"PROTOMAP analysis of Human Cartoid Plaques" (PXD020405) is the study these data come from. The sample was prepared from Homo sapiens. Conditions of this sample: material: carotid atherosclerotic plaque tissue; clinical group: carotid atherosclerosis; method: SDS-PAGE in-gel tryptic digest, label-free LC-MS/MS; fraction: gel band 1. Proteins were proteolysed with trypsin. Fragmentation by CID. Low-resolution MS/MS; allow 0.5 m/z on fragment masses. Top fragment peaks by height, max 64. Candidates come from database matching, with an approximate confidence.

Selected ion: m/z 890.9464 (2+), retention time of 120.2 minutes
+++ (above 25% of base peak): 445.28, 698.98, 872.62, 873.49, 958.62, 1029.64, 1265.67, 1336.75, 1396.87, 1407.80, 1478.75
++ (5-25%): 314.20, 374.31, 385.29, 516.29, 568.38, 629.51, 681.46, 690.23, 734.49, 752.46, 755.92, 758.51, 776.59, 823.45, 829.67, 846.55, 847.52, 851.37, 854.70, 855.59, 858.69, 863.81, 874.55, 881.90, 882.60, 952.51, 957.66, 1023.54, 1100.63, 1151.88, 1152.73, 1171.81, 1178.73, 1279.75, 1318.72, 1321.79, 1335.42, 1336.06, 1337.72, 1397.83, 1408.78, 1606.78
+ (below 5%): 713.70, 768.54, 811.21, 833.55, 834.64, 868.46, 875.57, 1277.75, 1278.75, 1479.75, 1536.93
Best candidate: no reliable match
Precursor neutral mass: 1779.878 Da